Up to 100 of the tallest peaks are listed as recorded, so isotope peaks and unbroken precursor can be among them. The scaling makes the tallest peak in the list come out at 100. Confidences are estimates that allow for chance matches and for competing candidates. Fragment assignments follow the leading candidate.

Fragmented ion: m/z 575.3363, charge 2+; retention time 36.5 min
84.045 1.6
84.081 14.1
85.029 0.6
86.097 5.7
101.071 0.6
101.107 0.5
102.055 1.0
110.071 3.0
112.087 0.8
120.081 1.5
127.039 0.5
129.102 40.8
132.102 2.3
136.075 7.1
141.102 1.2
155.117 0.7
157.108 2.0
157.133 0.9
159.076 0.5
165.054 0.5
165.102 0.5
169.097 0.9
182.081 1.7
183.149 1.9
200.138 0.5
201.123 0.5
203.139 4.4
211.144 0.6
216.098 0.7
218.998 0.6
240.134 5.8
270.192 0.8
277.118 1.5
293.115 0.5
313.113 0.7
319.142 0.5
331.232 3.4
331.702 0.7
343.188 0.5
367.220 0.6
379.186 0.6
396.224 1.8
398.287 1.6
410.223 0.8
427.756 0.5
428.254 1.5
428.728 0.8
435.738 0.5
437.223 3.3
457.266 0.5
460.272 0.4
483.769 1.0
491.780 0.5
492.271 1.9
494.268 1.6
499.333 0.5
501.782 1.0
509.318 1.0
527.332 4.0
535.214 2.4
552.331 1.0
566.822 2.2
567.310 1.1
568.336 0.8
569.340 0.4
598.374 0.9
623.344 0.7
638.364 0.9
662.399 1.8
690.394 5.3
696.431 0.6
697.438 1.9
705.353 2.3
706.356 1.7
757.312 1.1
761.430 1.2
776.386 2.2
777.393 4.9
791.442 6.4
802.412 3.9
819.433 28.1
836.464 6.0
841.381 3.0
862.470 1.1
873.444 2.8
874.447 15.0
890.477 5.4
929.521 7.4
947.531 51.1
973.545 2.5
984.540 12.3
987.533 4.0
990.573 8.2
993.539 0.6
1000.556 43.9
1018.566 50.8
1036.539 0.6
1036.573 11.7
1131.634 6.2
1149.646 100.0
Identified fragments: 132.102 y1 | 203.139 y2 | 331.232 y3 | 460.272 y4 | 623.344 y5 | 270.192 b2 | 398.287 b3 | 527.332 b4 | 690.394 b5 | 819.433 b6 | 410.223 b6++ | 947.531 b7 | 1018.566 b8 | 862.470 y7-H2O | 509.318 b4-H2O | 802.412 b6-NH3 | 929.521 b7-H2O | 1000.556 b8-H2O | 499.333 a4 | 662.399 a5 | 791.442 a6 | 990.573 a8 | 566.822 p-NH3++ | 200.138 KA internal | 293.115 EY internal | 84.045 immonium E-H2O | 84.081 immonium K-NH3 | 86.097 immonium L/I | 101.107 immonium K | 102.055 immonium E | 112.087 immonium R-NH3 | 136.075 immonium Y
Peptide: RLKEYEKAL
ID confidence: confident, 99%
PTMs: none | Chemical formula: C52H88N14O15 | Calculated mass: 1148.6554 Da | Backbone bonds with an ion: 7 of 8 | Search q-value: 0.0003 | Taxon: Homo sapiens | Precursor neutral mass: 1148.658 Da | Residues whose order the peaks leave open: R1-L2

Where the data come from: Biological source: Homo sapiens. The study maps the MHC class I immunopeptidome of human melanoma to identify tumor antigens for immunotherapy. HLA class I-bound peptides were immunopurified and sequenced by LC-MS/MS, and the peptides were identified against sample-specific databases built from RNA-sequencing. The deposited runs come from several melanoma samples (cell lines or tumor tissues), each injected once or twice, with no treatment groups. Conditions of this sample: extract: MHC class I immunoprecipitated peptides. Was there a digestion step? No, the peptides were measured without protease treatment. Source instrument: orbitrap.